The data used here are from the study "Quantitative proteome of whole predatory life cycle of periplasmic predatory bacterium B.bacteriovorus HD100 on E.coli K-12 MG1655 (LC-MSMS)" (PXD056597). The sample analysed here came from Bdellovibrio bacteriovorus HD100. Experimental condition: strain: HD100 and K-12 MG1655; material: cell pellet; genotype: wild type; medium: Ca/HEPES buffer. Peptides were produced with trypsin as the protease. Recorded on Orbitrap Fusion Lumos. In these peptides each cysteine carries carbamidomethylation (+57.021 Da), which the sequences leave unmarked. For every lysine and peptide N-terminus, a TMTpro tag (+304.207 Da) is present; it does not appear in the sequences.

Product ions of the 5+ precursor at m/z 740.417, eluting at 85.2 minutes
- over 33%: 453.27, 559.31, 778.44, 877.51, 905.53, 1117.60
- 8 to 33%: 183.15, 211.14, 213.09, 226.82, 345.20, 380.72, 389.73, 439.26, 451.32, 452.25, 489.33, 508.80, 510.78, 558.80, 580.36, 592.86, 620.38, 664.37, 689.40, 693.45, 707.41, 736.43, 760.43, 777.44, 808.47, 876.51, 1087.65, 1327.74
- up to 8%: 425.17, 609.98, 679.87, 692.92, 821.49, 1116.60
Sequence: HVYAQIINDVDGNTLVAVSSLGKEDK
Chance of being right: 0.90
Formula: C145[13C]21H272N36[15N]6O51 | Explained intensity: 12% | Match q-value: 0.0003 | Source protein: Large ribosomal subunit protein uL18 (rplR, Q6MJ28) | Taxon: Bdellovibrio bacteriovorus | Residues whose order the peaks leave open: H1-Q5, I7-D9, V10-V16, A17-V18, S20-L21, G22-D25
Marked peaks:
m/z 451.32: y1+ +K
m/z 592.86: y5++
m/z 692.92: y7++ +SL
m/z 736.43: y8++ +S
m/z 821.49: y10++ +AV
m/z 452.25: b5++
m/z 508.80: b6++ +I
m/z 679.87: b9++ +IND